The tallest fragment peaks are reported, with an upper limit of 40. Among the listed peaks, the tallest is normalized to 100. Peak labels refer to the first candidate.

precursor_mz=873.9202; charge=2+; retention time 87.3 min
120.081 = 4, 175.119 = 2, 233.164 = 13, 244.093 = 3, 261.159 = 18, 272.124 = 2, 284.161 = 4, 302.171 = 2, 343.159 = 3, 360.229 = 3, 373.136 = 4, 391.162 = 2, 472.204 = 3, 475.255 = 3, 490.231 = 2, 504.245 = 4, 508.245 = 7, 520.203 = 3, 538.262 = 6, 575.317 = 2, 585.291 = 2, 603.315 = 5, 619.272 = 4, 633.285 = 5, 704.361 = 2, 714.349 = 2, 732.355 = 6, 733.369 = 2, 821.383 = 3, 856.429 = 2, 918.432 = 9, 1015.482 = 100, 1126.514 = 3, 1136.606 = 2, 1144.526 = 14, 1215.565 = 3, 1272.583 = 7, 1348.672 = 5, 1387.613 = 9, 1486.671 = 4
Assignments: 120.081 = imm. F | 175.119 = y1 | 233.164 = a2 | 244.093 = int DGA | 261.159 = b2 | 272.124 = int VDG | 343.159 = int VDGA | 360.229 = b3 | 373.136 = int DGAE | 475.255 = b4 | 508.245 = y9^2+ | 538.262 = y4 | 575.317 = a6 | 603.315 = b6 | 704.361 = a7 | 714.349 = b7-H2O | 732.355 = b7 | 821.383 = y7 | 918.432 = y8 | 1015.482 = y9 | 1126.514 = y10-H2O | 1144.526 = y10 | 1215.565 = y11 | 1272.583 = y12 | 1387.613 = y13 | 1486.671 = y14
Best hit: FIVDGAEPPPADAYER
How sure: 99%
Next best: -
Theoretical neutral mass: 1745.8261 Da; Mass error: -0.1 ppm; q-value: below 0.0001; Measured neutral mass: 1745.826 Da; Order not shown by the fragments: F1-I2, P10-D12, A13-E15

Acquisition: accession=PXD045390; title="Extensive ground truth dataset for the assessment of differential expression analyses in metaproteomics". Peptides were produced with trypsin as the protease. The peptide ions were fragmented by HCD; the mass spectrometer was Orbitrap Exploris 480.